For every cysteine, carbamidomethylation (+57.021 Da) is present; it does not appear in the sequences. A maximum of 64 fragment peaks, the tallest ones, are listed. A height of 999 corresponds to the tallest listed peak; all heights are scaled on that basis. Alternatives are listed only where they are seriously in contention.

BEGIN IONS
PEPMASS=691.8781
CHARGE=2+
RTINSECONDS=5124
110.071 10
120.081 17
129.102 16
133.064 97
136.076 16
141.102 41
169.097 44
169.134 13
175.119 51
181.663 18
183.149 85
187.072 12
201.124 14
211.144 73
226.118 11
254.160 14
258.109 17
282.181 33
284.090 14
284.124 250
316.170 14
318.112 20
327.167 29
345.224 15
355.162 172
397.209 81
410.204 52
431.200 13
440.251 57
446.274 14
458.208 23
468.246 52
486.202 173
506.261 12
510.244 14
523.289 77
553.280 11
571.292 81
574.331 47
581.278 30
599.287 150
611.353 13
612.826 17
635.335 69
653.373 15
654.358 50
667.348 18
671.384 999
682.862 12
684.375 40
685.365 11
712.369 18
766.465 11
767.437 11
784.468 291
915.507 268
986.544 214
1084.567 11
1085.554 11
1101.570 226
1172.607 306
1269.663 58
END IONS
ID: LPADAMLPGATGLR [very strong]
Molecular formula: C60H103N17O18S | Explained intensity: 89% | Bonds covered: 11 of 13 | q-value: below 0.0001 | Organism: Mycobacterium tuberculosis | Observed mass: 1381.742 Da | Order not fixed by the main ion series: G9-A10, G12-L13
Peak identities: int(PA-CO) = 141.102, int(PA) = 169.097, y(1) = 175.119, a(2) = 183.149, int(AD) = 187.072, b(2) = 211.144, int(PGA) = 226.118, int(ADA) = 258.109, b(3) = 282.181, int(PAD) = 284.124, int(AML) = 316.170, int(DAM) = 318.112, int(PGAT) = 327.167, y(3) = 345.224, int(PADA) = 355.162, b(4) = 397.209, a(5) = 440.251, y(4) = 446.274, b(5) = 468.246, int(PADAM) = 486.202, a(6) = 571.292, y(6) = 574.331, b(6)-H2O = 581.278, b(6) = 599.287, y(13) 2+ = 635.335, y(7)-H2O = 653.373, y(7)-NH3 = 654.358, y(7) = 671.384, a(7) = 684.375, b(7) = 712.369, y(8)-NH3 = 767.437, y(8) = 784.468, y(9) = 915.507, y(10) = 986.544, y(11) = 1101.570, y(12) = 1172.607, y(13) = 1269.663

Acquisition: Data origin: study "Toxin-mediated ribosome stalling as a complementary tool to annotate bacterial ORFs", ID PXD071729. Sample origin: Mycobacterium tuberculosis H37Rv. The protease here was trypsin. What were the spectra measured on? Orbitrap Eclipse.